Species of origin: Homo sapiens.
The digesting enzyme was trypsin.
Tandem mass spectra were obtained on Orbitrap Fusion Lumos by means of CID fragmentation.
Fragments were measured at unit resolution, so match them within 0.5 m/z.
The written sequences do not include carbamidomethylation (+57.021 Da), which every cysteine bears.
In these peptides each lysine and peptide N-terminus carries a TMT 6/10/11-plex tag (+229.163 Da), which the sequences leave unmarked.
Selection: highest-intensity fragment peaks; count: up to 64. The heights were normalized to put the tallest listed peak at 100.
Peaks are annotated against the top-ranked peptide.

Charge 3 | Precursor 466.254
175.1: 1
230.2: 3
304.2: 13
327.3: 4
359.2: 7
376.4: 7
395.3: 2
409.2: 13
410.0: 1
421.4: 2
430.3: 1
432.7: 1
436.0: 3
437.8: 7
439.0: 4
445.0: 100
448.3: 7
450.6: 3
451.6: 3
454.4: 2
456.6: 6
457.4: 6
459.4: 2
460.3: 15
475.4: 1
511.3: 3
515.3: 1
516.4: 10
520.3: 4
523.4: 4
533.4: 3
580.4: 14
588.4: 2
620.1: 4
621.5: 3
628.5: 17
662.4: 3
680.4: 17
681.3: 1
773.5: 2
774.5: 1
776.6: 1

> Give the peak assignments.
376.4 y1
523.4 y2
580.4 y3
533.4 b3
680.4 b4
409.2 b5^2
437.8 b6^2
511.3 b7^2
516.4 b3-NH3
662.4 b4-H2O
460.3 p-H2O^3
681.3 b4 13C

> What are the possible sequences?
MATFHGM[Oxidation]K
Confidence: 0.99

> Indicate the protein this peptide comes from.
Choline kinase alpha (CHKA, P35790), residues 232 to 239.

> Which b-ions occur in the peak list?
b3, b4, b5, b6 and b7.